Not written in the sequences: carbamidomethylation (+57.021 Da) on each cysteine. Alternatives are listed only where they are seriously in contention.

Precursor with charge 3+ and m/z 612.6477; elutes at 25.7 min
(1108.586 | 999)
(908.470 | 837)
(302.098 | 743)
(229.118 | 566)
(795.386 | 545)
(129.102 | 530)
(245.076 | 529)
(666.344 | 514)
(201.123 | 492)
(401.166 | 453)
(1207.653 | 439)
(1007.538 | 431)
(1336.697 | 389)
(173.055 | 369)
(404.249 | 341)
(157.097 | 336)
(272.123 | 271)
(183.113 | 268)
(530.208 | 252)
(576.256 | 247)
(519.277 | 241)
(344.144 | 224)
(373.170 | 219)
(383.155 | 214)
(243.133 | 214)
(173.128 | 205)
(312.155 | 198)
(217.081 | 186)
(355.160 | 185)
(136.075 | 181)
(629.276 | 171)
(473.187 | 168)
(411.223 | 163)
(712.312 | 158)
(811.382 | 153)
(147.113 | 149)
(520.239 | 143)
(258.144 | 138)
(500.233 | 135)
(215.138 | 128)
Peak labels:
147.113 y1 +K
404.249 y3 +KE
519.277 y4 +D
666.344 y5 +F
795.386 y6 +E
908.470 y7 +L
1007.538 y8 +V
1108.586 y9 +T
1207.653 y10 +V
1336.697 y11 +E
157.097 b2 +VG
272.123 b3 +D
401.166 b4 +E
500.233 b5 +V
629.276 b6 +E
258.144 y2-H2O
383.155 b4-H2O
811.382 b8-H2O
129.102 a2
373.170 a4
173.055 internal-GD
173.128 internal-VT-CO
183.113 internal-VT-H2O
201.123 internal-VT
215.138 internal-LE-CO
217.081 internal-DE-CO
229.118 internal-EV
243.133 internal-LE
245.076 internal-DE
302.098 internal-GDE
344.144 internal-DEV
473.187 internal-DEVE
520.239 internal-EFDK
Proposed peptide: VGDEVEVTVLEFDKEK (very high)
Formula: C81H130N18O30; Monoisotopic mass: 1834.9200 Da; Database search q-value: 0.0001; Protein match: 4-hydroxy-3-methylbut-2-enyl diphosphate reductase (ispH, A3DDC0); Precursor neutral mass: 1834.921 Da

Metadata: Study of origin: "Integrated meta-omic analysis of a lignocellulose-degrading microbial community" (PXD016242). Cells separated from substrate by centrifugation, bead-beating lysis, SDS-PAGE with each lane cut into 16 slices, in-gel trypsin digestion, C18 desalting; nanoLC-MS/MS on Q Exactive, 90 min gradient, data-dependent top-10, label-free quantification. Proteins were subjected to digestion with trypsin. Instrument: Q Exactive; fragmentation: HCD.